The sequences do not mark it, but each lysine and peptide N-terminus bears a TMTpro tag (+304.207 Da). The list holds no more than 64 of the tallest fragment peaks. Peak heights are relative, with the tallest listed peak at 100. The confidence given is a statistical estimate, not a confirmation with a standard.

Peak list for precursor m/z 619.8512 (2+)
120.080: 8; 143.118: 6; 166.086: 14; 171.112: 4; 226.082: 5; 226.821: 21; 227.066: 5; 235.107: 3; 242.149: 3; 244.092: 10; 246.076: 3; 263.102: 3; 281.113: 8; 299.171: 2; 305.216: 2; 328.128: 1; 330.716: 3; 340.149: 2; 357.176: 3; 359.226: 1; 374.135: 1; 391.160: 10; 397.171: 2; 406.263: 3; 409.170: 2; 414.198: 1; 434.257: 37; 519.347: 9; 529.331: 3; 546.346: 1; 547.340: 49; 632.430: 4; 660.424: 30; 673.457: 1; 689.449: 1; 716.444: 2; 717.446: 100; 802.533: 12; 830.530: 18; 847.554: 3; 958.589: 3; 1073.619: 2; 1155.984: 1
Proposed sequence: EILGLQDF [secure]
PTMs: only the fixed ones
Calculated mass: 1237.6879 Da
Error: -0.0 ppm
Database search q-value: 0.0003
Protein match: Uncharacterized protein (Bd1909, Q6MLU5)
Taxon: Bdellovibrio bacteriovorus
Order not fixed by the main ion series: none
Assignments: {"120.080": "immonium F", "143.118": "int LG-CO", "166.086": "y(1)+", "171.112": "int LG", "242.149": "int LQ", "244.092": "int QD", "263.102": "y(2)-H2O+", "281.113": "y(2)+", "299.171": "int GLQ", "305.216": "cleaved tag", "357.176": "int LQD", "391.160": "y(3)-H2O+", "406.263": "a(1)+", "409.170": "y(3)+", "414.198": "int GLQD", "434.257": "b(1)+", "519.347": "a(2)+", "529.331": "b(2)-H2O+", "547.340": "b(2)+", "632.430": "a(3)+", "660.424": "b(3)+", "689.449": "a(4)+", "717.446": "b(4)+", "802.533": "a(5)+", "830.530": "b(5)+", "958.589": "b(6)+", "1073.619": "b(7)+"}

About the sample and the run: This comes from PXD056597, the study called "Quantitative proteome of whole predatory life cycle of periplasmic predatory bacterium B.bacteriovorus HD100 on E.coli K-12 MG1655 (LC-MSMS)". This one is from Bdellovibrio bacteriovorus HD100. Recorded for this sample: strain: HD100 and K-12 MG1655; material: cell pellet; genotype: wild type; medium: Ca/HEPES buffer. Cleavage enzyme: trypsin. Analysis was carried out on Orbitrap Fusion Lumos.